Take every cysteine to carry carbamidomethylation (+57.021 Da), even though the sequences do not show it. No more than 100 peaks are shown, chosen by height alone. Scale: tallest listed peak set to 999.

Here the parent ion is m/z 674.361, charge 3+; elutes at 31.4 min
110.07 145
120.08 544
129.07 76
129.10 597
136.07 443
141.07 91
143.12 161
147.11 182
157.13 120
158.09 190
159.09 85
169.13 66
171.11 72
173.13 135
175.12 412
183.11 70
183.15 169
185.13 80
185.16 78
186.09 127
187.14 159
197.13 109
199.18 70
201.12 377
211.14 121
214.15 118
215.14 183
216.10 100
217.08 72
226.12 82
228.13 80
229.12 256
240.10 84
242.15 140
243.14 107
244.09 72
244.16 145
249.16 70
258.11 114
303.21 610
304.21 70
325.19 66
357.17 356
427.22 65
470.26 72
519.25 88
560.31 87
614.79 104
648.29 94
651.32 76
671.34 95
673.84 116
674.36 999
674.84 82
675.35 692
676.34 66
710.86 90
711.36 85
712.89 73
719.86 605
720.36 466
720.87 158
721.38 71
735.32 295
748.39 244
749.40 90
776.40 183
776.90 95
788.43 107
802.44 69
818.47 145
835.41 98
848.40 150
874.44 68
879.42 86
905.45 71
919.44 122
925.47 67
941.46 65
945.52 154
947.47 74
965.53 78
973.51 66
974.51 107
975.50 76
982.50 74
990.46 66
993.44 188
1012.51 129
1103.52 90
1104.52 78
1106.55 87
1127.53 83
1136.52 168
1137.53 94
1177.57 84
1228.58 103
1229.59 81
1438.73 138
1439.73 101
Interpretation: VEQILPLTDSHLDAADKR (confidence 0.99)
PTMs: none; Chemical formula: C87H145N25O30; Theoretical neutral mass: 2020.0589 Da; Matched intensity: 34%; Bond coverage: 12 of 17; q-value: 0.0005; Specificity: one end was not made by the enzyme; Order not shown by the fragments: V1-E2, H11-D13, A14-D16
Peak annotations:
* 110.07 = immonium H
* 158.09 = y1-NH3
* 175.12 = y1
* 201.12 = a2
* 229.12 = b2
* 258.11 = internal-DAA
* 303.21 = y2
* 304.21 = y2 M+1
* 357.17 = b3
* 427.22 = internal-PLTD
* 470.26 = b4
* 560.31 = y5
* 614.79 = y11 2+
* 671.34 = y12 2+
* 710.86 = y13-H2O 2+
* 711.36 = y13-H2O 2+ M+1
* 719.86 = y13 2+
* 720.36 = y13 2+ M+1
* 720.87 = y13 2+ M+2
* 776.40 = y14 2+
* 776.90 = y14 2+ M+1
* 925.47 = y8
* 1012.51 = y9
* 1127.53 = y10
* 1228.58 = y11
* 1438.73 = y13
* 1439.73 = y13 M+1

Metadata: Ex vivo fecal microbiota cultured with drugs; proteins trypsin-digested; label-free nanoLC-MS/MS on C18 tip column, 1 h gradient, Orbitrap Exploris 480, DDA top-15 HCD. Recorded for this sample: organism: human gut metagenome; material: feces (ex vivo cultured gut microbiota). The proteins had been digested by trypsin. Instrument: Orbitrap Exploris 480; fragmentation: HCD.